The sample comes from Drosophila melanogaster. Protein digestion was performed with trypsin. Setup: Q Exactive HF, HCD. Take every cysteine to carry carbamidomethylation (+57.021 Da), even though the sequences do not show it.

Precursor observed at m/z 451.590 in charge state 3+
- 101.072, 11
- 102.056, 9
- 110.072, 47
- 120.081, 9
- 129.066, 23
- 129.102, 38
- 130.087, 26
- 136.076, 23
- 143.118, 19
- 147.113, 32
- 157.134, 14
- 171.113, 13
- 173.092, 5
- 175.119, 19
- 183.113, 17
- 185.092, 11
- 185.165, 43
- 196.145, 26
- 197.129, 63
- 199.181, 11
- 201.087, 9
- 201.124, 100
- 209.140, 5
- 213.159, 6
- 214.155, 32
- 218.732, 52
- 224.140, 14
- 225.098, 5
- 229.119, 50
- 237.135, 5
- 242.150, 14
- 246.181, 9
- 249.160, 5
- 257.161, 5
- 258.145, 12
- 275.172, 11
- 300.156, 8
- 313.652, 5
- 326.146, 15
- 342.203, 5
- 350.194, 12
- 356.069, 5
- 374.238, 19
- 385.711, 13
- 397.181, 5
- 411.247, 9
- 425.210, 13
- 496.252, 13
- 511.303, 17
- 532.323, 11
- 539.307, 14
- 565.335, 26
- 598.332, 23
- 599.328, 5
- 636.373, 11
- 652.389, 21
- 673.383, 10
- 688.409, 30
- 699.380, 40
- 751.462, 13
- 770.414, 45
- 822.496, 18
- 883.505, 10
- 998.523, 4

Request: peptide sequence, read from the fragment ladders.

The precursor is at m/z 451.590, its charge is 3+, and its neutral mass is 1351.748 Da.

Take water plus a proton (19.018) as the start and read the y series from the C-terminus:
y1 147.113: +128.095 = K
y2 275.172: +128.059 = Q
y3 374.238: +99.066 = V
y4 511.303: +137.065 = H
y5 598.332: +87.029 = S
y6 699.380: +101.048 = T
y7 770.414: +71.034 = A
y8 883.505: +113.091 = L/I
y9 998.523: +115.018 = D
What remains between the final y ion and the whole peptide (MH+)? 354.23 = an unresolved gap

So far the sequence reads [gap 354.23]DLATSHVQK, with masses in place of the unread parts. Read L as L or I.

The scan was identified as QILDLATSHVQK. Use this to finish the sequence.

QIL weighs 354.227, for the gap of 354.23.
Calculated mass 1351.746 Da; observed 1351.748 Da.

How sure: very high, 99%
Matched peaks: a1 (101.072); imm H (110.072); y1-H2O (129.102); y1-NH3 (130.087); y1 (147.113); a2 (214.155); b2-H2O (224.140); b2 (242.150); y2-H2O (257.161); y2-NH3 (258.145); y2 (275.172); internal DLA (300.156); internal TSH (326.146); internal ILD (342.203); y6 2+ (350.194); y3 (374.238); y7 2+ (385.711); internal ATSH (397.181); y4 (511.303); b5-H2O (565.335); y5 (598.332); b6-H2O (636.373); y6 (699.380); y7 (770.414); y8 (883.505); y9 (998.523)